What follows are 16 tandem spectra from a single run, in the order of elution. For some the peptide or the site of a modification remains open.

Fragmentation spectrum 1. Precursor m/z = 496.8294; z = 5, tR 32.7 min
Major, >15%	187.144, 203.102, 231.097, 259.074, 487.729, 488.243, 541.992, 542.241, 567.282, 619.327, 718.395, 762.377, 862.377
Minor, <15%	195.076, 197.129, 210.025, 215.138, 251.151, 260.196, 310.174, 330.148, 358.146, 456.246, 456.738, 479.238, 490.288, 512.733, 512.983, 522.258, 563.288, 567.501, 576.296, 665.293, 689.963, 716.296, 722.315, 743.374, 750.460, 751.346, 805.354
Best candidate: TLTPGGHAEHDGKPFC[+57.0215]HKPC[+57.0215]YA (uncertain)
Peaks accounted for: a2 at 187.144; b2-H2O at 197.129; b2 at 215.138; y18 3+ at 689.963; y19 3+ at 722.315

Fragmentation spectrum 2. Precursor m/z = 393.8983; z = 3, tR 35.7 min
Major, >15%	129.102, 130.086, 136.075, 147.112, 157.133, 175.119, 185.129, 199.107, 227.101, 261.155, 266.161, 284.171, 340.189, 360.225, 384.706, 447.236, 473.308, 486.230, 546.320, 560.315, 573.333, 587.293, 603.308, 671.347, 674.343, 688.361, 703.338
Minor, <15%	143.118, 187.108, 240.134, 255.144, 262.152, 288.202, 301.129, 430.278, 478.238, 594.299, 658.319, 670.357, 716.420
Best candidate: TQHAVGIIVNK (probable)
Mods: none | Calculated monoisotopic mass: 1178.6772 Da | Error: -3.5 ppm | Intensity explained: 25% | Specificity: one end was not made by the enzyme | Residues the ladder does not order: T1-G6
Peaks accounted for: y1-H2O at 129.102; y1-NH3 at 130.086; y1 at 147.112; y2 at 261.155; y3 at 360.225; y4 at 473.308; b6 at 594.299

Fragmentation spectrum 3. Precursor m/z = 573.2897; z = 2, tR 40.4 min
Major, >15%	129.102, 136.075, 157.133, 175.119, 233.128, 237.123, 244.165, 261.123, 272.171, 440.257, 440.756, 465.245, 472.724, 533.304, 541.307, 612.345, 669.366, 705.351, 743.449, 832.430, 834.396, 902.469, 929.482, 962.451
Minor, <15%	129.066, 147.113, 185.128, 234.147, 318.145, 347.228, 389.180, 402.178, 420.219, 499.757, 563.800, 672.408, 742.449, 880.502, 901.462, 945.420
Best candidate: GASPYGAPATPR at M+1 (secure)
Mods: none | Calculated monoisotopic mass: 1143.5673 Da | Intensity explained: 49% | Residues the ladder does not order: G1-A2, P8-T10
Peaks accounted for: b2 at 129.066; imm(Y) at 136.075; y1 at 175.119; int(PY-CO) at 233.128; int(PY) at 261.123; y2 at 272.171; int(PYG) at 318.145; int(PYGA) at 389.180; y9 2+ at 465.245; y10-H2O 2+ at 499.757; y5 at 541.307; y6 at 612.345; y7 at 669.366; y8 at 832.430; y9 at 929.482

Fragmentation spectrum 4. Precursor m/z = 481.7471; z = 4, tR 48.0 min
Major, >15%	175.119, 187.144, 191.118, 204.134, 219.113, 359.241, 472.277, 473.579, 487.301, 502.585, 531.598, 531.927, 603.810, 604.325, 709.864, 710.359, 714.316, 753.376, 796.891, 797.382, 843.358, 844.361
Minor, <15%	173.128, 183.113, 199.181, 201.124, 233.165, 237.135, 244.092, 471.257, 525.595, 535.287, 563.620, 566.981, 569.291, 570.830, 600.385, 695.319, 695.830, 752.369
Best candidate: AFLSSPDHVNRPINGN[+0.9840]GK (uncertain); AFLSSPDHVNRPIN[+0.9840]GNGK (outside chance); AFLSSPDHVN[+0.9840]RPINGNGK (outside chance)
Same sequence; the site is what is uncertain.
Peaks accounted for for the leading candidate: int(LS-CO) at 173.128; int(LS-H2O) at 183.113; a2 at 191.118; int(LS) at 201.124; y2 at 204.134; b2 at 219.113; int(HV) at 237.135; y13 3+ at 473.579; y14 3+ at 502.585; y15 3+ at 531.598; y10 2+ at 535.287; y16 3+ at 569.291; y13 2+ at 709.864; y14 2+ at 753.376; y15 2+ at 796.891

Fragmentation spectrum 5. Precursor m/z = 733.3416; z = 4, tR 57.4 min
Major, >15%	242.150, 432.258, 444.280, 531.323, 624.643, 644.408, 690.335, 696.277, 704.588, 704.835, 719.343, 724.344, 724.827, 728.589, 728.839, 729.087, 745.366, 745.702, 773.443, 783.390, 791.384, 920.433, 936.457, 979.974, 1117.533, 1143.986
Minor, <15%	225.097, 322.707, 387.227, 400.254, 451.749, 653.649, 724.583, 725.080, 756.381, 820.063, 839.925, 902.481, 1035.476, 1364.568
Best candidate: DGGNQSHPDSQQLKNEYEEEIVKER at M+1 (favoured); DGGN[+0.9840]QSHPDSQQLKNEYEEEIVKER (outside chance)
The extra dalton could be deamidation or an isotope peak.
Peaks accounted for for the leading candidate: int(SH) at 225.097; int(QL) at 242.150; y5 2+ at 322.707; y6 2+ at 387.227; y3 at 432.258; y7 2+ at 451.749; y4 at 531.323; y5 at 644.408; b7 at 696.277; y11 2+ at 719.343; precursor-H2O 4+ at 728.589; precursor-NH3 4+ at 728.839; precursor-NH3 4+ isotope at 729.087; y18 3+ at 745.366; y18 3+ isotope at 745.702; y6 at 773.443; y12 2+ at 783.390; y20 3+ at 820.063; y13 2+ at 839.925; y7 at 902.481; y18 2+ at 1117.533; b13 at 1364.568

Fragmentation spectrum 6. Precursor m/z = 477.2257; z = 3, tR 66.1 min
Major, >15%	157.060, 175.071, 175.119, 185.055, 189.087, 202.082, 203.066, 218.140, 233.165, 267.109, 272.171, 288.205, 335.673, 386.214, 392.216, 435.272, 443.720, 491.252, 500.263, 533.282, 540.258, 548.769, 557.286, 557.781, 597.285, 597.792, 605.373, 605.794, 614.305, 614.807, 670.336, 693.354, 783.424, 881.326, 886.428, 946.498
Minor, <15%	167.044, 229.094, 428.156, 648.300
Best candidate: DSNNLCLHFNPR (secure)
Mods: none | Calculated monoisotopic mass: 1428.6568 Da | Error: -1.1 ppm | Intensity explained: 64% | Residues the ladder does not order: D1-S2
Peaks accounted for: a2 at 175.071; y1 at 175.119; b2-H2O at 185.055; int(SN) at 202.082; b2 at 203.066; int(NN) at 229.094; y2 at 272.171; y5 2+ at 335.673; y3 at 386.214; y6 2+ at 392.216; y7 2+ at 443.720; y8 2+ at 500.263; y4 at 533.282; y9-NH3 2+ at 548.769; y9 2+ at 557.286; y10-NH3 2+ at 605.794; y10 2+ at 614.305; y10 2+ isotope at 614.807; y5 at 670.336; y6 at 783.424; y7 at 886.428

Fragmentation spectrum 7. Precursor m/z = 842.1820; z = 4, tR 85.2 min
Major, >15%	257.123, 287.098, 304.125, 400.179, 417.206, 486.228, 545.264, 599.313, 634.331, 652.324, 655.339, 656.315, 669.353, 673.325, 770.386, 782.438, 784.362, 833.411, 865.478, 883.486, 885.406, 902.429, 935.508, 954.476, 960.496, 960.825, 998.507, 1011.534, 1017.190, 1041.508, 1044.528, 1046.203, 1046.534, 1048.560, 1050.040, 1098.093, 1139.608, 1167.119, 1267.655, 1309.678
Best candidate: NNSGLSMESIHVPEPVISVAMKPSNKNDLEK at M+1 (probable)
Mods: none | Calculated monoisotopic mass: 3363.6803 Da | Intensity explained: 39% | Residues the ladder does not order: G4-L5, S6-H11, P13-E14, P15-K22, P23-N27, D28-K31
Peaks accounted for: b5 at 486.228; y17 2+ at 935.508; b27 3+ at 954.476; y26 3+ at 960.496; y26 3+ isotope at 960.825; y28 3+ at 1017.190; y9 at 1044.528; y29 3+ at 1046.203; y29 3+ isotope at 1046.534; y19 2+ at 1048.560; y20 2+ at 1098.093

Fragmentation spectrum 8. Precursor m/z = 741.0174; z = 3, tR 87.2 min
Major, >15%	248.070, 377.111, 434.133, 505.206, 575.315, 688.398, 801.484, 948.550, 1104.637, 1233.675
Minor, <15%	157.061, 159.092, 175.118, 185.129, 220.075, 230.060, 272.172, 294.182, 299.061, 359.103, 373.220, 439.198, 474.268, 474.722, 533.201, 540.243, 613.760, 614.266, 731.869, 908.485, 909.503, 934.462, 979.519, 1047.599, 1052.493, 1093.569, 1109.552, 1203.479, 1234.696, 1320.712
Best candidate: NTHATTHNAYDLEVMDIFK at M+1 (favoured)
Peaks accounted for: y2 at 294.182; b8 2+ at 439.198; b9 2+ at 474.722; b11 2+ at 613.760; b11 2+ isotope at 614.266; y16 2+ at 934.462; y9 at 1109.552

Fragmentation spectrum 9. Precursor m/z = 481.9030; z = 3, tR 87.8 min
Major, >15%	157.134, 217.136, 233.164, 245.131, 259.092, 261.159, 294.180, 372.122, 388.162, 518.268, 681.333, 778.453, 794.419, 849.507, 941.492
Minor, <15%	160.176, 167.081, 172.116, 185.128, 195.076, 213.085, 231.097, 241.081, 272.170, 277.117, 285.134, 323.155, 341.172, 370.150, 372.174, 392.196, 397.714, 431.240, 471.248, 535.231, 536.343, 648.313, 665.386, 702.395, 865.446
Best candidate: EEMLFIYSHFK (secure)
Mods: none | Calculated monoisotopic mass: 1442.6904 Da | Error: -2.2 ppm | Intensity explained: 72% | Specificity: one end was not made by the enzyme | Residues the ladder does not order: M3-L4, F10-K11
Peaks accounted for: int(ML-CO) at 217.136; a2 at 231.097; int(LF-CO) at 233.164; b2-H2O at 241.081; int(ML) at 245.131; b2 at 259.092; int(LF) at 261.159; int(HF) at 285.134; y2 at 294.180; y5 2+ at 341.172; int(YSH-H2O) at 370.150; b3-H2O at 372.122; int(YSH) at 388.162; y6 2+ at 397.714; y3 at 431.240; y7 2+ at 471.248; y4 at 518.268; int(YSHF) at 535.231; y5 at 681.333; y6 at 794.419; y7 at 941.492

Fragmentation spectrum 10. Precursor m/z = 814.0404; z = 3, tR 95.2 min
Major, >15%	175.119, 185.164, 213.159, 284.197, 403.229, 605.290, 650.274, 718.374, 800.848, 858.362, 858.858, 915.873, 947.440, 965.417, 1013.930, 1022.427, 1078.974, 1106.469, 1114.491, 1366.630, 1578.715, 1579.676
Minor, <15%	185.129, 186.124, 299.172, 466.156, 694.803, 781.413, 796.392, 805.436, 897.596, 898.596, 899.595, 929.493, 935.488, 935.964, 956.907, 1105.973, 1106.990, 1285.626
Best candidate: VIAINVDDPDAANYNDISDVER, carrying a sodium ion in place of a proton (+21.982 Da) at an undetermined site (probable)
Peaks accounted for: y1 at 175.119; int(IA) at 185.129; a2 at 185.164; b2 at 213.159; b3 at 284.197; int(AIN) at 299.172; y3 at 403.229; y5 at 605.290; y6 at 718.374; y14 2+ at 800.848; y15 2+ at 858.362; y15 2+ isotope at 858.858; y16 2+ at 915.873; y8 at 947.440; y17-NH3 2+ at 956.907; y17 2+ at 965.417; y18 2+ at 1022.427; y19 2+ at 1078.974; y20-NH3 2+ at 1105.973; y20-NH3 2+ isotope at 1106.469; y20 2+ at 1114.491; y12 at 1366.630

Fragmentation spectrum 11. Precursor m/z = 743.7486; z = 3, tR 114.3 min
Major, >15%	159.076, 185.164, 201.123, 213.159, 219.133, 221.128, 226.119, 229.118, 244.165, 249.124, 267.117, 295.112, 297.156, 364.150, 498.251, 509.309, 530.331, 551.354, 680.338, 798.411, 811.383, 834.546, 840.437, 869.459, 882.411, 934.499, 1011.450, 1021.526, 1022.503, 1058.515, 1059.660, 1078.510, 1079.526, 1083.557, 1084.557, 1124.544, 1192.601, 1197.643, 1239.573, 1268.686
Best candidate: AAAQAAATAAAMGIPQAVLPPLPK (probable)
Mods: none | Calculated monoisotopic mass: 2228.2351 Da | Error: -5.0 ppm | Intensity explained: 26% | Specificity: one end was not made by the enzyme | Residues the ladder does not order: A1-A10, M12-I14, P15-Q16, A17-L19, P20-L22, P23-K24
Peaks accounted for: y2 at 244.165; int(PQA) at 297.156; int(PQAVL) at 509.309; y10 2+ at 530.331; y5 at 551.354; b10 at 798.411; y8 at 834.546; b11 at 869.459; y10 at 1059.660

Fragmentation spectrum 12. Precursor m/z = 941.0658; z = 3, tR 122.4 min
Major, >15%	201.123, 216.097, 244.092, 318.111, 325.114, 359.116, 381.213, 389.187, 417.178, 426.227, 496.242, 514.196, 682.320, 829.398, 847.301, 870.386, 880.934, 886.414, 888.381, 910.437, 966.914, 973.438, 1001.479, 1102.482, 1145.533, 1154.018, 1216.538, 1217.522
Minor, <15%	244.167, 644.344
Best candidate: ADMVNEDLLSDGTNENESGFWDSFK at M+1 (probable)
Mods: none | Calculated monoisotopic mass: 2819.1868 Da | Intensity explained: 75% | Residues the ladder does not order: A1-M3, N5-L8, S10-E15, S23-K25
Peaks accounted for: int(LS) at 201.123; int(TN) at 216.097; int(NE) at 244.092; b3 at 318.111; y3 at 381.213; a4 at 389.187; b4 at 417.178; y4 at 496.242; b5-NH3 at 514.196; y5 at 682.320; y6 at 829.398; y7 at 886.414; b8 at 888.381; y17 2+ at 966.914; y8 at 973.438; b9 at 1001.479; y9 at 1102.482; y10 at 1216.538

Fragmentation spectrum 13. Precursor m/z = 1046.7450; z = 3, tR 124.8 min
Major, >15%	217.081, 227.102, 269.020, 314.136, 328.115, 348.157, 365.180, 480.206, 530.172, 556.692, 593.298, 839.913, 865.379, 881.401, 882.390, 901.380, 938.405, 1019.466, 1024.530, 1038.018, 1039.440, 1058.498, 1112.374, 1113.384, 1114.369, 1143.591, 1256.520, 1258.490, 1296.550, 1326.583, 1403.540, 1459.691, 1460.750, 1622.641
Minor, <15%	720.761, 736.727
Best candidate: SEPDDSDPFSFDGPEIM[+15.9949]GC[+57.0215]TGC[+57.0215]QIDW[+31.9898]K (uncertain)
Peaks accounted for: b2 at 217.081; b3 at 314.136; int(PDD) at 328.115; y2-NH3 at 348.157; y2 at 365.180; y3 at 480.206; int(PDDSD) at 530.172; y4 at 593.298; y7 at 938.405; y8 at 1039.440; y10 at 1256.520; y11 at 1403.540; b15 at 1622.641

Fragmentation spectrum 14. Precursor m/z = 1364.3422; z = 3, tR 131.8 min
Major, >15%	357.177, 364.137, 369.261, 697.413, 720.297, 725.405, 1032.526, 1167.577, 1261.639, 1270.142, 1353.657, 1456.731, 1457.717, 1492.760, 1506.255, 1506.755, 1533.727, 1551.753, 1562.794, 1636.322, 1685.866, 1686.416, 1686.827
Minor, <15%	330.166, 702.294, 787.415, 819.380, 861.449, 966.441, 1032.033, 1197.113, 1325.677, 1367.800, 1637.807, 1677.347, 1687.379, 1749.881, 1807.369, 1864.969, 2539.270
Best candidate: RVLPC[+57.0215]VPSEEWPTPPTLQEAGLSHTEVLFVQDLTDE at M+1 (probable)
Mods: carbamidomethylation on C5 | Calculated monoisotopic mass: 4089.0041 Da | Intensity explained: 74% | Residues the ladder does not order: R1-L3, P4-V6, P7-E10, P12-T13, P14-E26, T34-E36
Peaks accounted for: int(TEV) at 330.166; int(QDL) at 357.177; y3 at 364.137; b3 at 369.261; a6 at 697.413; y6-H2O at 702.294; y6 at 720.297; b6 at 725.405; y7 at 819.380; y8 at 966.441; b10 at 1167.577; y23-NH3 2+ at 1261.639; y23 2+ at 1270.142; b11 at 1353.657; b26 2+ at 1456.731; b27 2+ at 1506.255; b27 2+ isotope at 1506.755; b13-H2O at 1533.727; b13 at 1551.753; b28 2+ at 1562.794; b29 2+ at 1636.322; b30-NH3 2+ at 1677.347; b30 2+ at 1685.866; b31 2+ at 1749.881; b32 2+ at 1807.369; y23 at 2539.270

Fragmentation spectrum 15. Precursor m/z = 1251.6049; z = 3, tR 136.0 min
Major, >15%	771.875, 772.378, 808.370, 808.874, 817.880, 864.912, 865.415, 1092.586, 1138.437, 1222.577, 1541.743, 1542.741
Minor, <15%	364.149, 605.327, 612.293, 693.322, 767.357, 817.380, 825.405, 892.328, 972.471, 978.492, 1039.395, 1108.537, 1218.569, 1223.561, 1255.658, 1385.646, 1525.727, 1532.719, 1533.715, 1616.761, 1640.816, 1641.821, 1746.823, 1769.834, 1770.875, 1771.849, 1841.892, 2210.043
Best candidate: HGVITGQDGIEDYFTLYAEVPLNNMFGYSTELR at M+3 (uncertain); HGVITGQDGIEDYFTLYAEVPLNN[+0.9840]MFGYSTELR at M+2 (outside chance)
The extra dalton could be deamidation or an isotope peak.
Peaks accounted for for the leading candidate: int(YAE) at 364.149; y5 at 605.327; b13 2+ at 693.322; y7-NH3 at 808.370; b15-NH3 2+ at 808.874; b15 2+ at 817.380; b15 2+ isotope at 817.880; y7 at 825.405; b16-H2O 2+ at 864.912; b9 at 865.415; y8 at 972.471; b10 at 978.492; b12 at 1222.577; b13 at 1385.646; b14 at 1532.719; b14 isotope at 1533.715; y13 at 1541.743; y13 isotope at 1542.741; b29 2+ at 1616.761; y14 at 1640.816; y14 isotope at 1641.821; b16 at 1746.823; y15 at 1769.834

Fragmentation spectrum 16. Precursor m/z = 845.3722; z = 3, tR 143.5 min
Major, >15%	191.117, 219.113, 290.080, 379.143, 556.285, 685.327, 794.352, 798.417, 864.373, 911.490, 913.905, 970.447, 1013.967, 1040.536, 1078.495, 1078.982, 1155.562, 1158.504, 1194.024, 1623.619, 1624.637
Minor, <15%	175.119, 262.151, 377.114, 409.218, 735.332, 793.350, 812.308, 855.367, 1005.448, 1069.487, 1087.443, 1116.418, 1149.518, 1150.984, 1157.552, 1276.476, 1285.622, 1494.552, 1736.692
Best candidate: FAC[+57.0215]ESIVEEYEDELIEFFSR with a sodium ion in place of a proton (+21.982 Da) (unlocalised) (probable)
Peaks accounted for: y1 at 175.119; a2 at 191.117; b2 at 219.113; y2 at 262.151; int(C[+57.0215]E) at 290.080; int(C[+57.0215]ES) at 377.114; b3 at 379.143; y3 at 409.218; y4 at 556.285; y5 at 685.327; y11 2+ at 735.332; y6 at 798.417; y13-H2O 2+ at 855.367; y13 2+ at 864.373; y7 at 911.490; y14 2+ at 913.905; y15 2+ at 970.447; y16-NH3 2+ at 1005.448; y16 2+ at 1013.967; y8 at 1040.536; y17-H2O 2+ at 1069.487; y17 2+ at 1078.495; y9 at 1155.562; y18 2+ at 1158.504; y19 2+ at 1194.024; b12 at 1494.552; b13 at 1623.619; b14 at 1736.692

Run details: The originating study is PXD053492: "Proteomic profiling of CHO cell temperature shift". Sample from Cricetulus griseus. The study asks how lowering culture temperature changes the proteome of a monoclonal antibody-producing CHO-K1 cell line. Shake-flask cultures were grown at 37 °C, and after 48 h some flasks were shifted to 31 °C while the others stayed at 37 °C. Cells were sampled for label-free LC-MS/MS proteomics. For digestion, trypsin was used. Acquisition details: instrument Orbitrap Eclipse, fragmentation HCD.